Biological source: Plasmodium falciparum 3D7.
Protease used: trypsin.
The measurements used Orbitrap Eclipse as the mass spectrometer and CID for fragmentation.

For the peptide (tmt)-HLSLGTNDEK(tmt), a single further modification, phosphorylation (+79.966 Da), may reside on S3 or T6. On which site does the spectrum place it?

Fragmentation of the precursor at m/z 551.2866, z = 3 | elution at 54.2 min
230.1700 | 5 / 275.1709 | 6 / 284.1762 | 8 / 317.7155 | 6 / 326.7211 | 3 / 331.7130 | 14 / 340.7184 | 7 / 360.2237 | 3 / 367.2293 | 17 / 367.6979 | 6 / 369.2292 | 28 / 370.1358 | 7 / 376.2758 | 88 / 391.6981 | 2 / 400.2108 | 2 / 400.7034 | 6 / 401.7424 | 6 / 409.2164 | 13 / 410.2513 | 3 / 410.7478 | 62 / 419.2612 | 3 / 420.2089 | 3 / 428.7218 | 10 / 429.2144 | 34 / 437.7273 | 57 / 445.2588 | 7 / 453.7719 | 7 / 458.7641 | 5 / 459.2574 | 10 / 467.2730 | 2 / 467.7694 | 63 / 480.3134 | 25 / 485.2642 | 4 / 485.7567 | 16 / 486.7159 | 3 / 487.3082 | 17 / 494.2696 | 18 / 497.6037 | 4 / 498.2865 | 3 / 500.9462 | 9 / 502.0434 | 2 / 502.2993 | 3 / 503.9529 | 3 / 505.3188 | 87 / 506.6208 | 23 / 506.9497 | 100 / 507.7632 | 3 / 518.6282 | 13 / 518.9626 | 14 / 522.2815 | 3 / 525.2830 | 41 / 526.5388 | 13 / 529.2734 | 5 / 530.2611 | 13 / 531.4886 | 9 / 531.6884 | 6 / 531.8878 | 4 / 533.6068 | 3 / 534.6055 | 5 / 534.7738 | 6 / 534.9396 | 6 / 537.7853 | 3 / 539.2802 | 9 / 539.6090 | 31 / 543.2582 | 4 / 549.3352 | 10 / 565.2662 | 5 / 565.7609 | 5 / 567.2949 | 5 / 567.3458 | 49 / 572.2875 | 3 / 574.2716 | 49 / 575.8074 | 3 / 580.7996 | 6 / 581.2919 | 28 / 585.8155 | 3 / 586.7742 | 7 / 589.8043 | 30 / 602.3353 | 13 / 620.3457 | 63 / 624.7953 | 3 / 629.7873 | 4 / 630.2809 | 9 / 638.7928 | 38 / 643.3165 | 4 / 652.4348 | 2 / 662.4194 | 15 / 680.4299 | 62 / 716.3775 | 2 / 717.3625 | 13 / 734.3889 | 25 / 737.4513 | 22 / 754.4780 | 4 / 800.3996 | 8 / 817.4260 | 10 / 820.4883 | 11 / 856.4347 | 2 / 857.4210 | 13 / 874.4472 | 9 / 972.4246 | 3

When tested against b5 2+ at 369.2292, b3 at 567.3458 and b4 at 680.4299, the placement at T6 holds and the placement at S3 does not. Site = T6; peptide = (tmt)-HLSLGT(ph)NDEK(tmt).

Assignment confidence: confident
Explained peaks:
| m/z | ion |
|---|---|
| 376.2758 | y1 +K(tmt) |
| 505.3188 | y2 +E |
| 620.3457 | y3 +D |
| 734.3889 | y4 +N |
| 367.6979 | y4 2+ |
| 972.4246 | y6 +GT(ph) |
| 486.7159 | y6 2+ |
| 543.2582 | y7 2+ +L |
| 586.7742 | y8 2+ +S |
| 643.3165 | y9 2+ +L |
| 429.2144 | y9 3+ |
| 367.2293 | b1 +(tmt)-H |
| 480.3134 | b2 +L |
| 567.3458 | b3 +S |
| 284.1762 | b3 2+ |
| 680.4299 | b4 +L |
| 340.7184 | b4 2+ |
| 737.4513 | b5 +G |
| 369.2292 | b5 2+ |
| 574.2716 | b8 2+ +T(ph)ND |
| 638.7928 | b9 2+ +E |
| 487.3082 | y2-H2O |
| 602.3353 | y3-H2O |
| 716.3775 | y4-H2O |
| 717.3625 | y4-NH3 |
| 817.4260 | y5-H3PO4 |
| 409.2164 | y5-H3PO4 2+ |
| 874.4472 | y6-H3PO4 |
| 437.7273 | y6-H3PO4 2+ |
| 494.2696 | y7-H3PO4 2+ |
| 537.7853 | y8-H3PO4 2+ |
| 549.3352 | b3-H2O |
| 275.1709 | b3-H2O 2+ |
| 662.4194 | b4-H2O |
| 331.7130 | b4-H2O 2+ |
| 360.2237 | b5-H2O 2+ |
| 820.4883 | b6-H3PO4 |
| 410.7478 | b6-H3PO4 2+ |
| 467.7694 | b7-H3PO4 2+ |
| 525.2830 | b8-H3PO4 2+ |
| 565.2662 | b8-H2O 2+ |
| 565.7609 | b8-NH3 2+ |
| 589.8043 | b9-H3PO4 2+ |
| 629.7873 | b9-H2O 2+ |
| 630.2809 | b9-NH3 2+ |
| 652.4348 | a4 |
| 518.6282 | parent-H3PO4 3+ |
| 230.1700 | cleaved tag |
| 518.9626 | parent-H3PO4 3+ iso1 |